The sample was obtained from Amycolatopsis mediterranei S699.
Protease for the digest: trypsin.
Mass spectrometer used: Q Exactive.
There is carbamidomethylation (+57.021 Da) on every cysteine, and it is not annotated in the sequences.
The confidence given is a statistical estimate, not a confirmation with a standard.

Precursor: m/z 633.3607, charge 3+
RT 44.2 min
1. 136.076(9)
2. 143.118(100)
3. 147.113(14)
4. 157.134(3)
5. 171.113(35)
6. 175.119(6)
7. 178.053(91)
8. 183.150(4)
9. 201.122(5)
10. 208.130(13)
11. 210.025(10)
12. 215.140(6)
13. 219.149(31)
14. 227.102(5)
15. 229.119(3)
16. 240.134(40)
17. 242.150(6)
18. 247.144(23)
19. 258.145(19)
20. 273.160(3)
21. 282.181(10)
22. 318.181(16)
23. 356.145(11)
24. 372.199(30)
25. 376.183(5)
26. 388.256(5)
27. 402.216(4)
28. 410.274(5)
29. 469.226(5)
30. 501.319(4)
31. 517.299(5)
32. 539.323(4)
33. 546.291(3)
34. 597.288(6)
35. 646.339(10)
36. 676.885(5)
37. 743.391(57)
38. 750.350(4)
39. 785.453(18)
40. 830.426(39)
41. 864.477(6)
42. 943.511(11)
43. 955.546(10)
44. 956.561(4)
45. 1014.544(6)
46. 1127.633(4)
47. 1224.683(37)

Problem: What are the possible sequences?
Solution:
- AVFVEKPLALSPEELQK (99%)

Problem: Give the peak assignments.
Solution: y1 = 147.113; y3 = 388.256; y4 = 517.299; y5 = 646.339; y6 = 743.391; y6(2+) = 372.199; y7 = 830.426; y8 = 943.511; y9 = 1014.544; y10 = 1127.633; y11 = 1224.683; y12(2+) = 676.885; y15(2+) = 864.477; b2 = 171.113; b3 = 318.181; b5 = 546.291; b9 = 955.546; y2-NH3 = 258.145; a2 = 143.118; LS internal = 201.122; VF-CO internal = 219.149; PE internal = 227.102; VE internal = 229.119; LQ internal = 242.150; VF internal = 247.144; PLA internal = 282.181; PEE internal = 356.145; FVE internal = 376.183; KPLA internal = 410.274; PEEL internal = 469.226; PEELQ internal = 597.288